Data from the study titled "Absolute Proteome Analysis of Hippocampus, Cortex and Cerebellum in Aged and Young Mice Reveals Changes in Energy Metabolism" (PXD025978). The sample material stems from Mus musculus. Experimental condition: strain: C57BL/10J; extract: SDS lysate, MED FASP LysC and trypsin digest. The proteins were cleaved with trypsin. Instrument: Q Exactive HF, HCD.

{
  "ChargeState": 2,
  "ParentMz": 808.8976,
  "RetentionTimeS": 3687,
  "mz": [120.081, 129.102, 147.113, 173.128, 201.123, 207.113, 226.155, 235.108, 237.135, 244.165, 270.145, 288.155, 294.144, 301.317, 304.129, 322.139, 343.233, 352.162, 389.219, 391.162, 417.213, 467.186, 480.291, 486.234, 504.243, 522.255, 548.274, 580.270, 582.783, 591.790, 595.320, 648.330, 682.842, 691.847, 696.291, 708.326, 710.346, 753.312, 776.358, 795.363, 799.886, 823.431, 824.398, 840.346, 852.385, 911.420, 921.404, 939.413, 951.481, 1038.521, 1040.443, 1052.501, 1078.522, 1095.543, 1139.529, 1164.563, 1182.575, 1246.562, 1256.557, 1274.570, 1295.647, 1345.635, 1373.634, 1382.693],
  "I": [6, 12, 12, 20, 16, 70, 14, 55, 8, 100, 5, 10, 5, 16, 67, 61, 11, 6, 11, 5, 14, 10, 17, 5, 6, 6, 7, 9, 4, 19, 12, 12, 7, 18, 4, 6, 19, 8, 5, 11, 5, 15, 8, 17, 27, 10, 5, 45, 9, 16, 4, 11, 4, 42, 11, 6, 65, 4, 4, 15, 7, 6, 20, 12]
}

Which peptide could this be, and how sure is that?
SFSLSGSQIDDHVPK
Match confidence: 99%

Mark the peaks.
120.081: F immonium; 129.102: y1-H2O; 147.113: y1; 173.128: internal SL-CO; 201.123: internal SL; 207.113: a2; 226.155: y2-H2O; 235.108: b2; 237.135: internal HV; 244.165: y2; 270.145: internal SLS-H2O; 288.155: internal SLS; 294.144: a3; 304.129: b3-H2O; 322.139: b3; 343.233: y3; 352.162: internal DHV; 417.213: b4-H2O; 467.186: internal DDHV; 480.291: y4; 504.243: b5-H2O; 522.255: b5; 548.274: y10^2; 582.783: y11-H2O^2; 591.790: y11^2; 595.320: y5; 648.330: y12^2; 682.842: y13-H2O^2; 691.847: y13^2; 710.346: y6; 776.358: b8-H2O; 799.886: precursor-H2O^2; 823.431: y7; 951.481: y8; 1038.521: y9; 1078.522: y10-NH3; 1095.543: y10; 1164.563: y11-H2O; 1182.575: y11; 1246.562: a12; 1256.557: b12-H2O; 1274.570: b12; 1295.647: y12; 1345.635: a13; 1373.634: b13; 1382.693: y13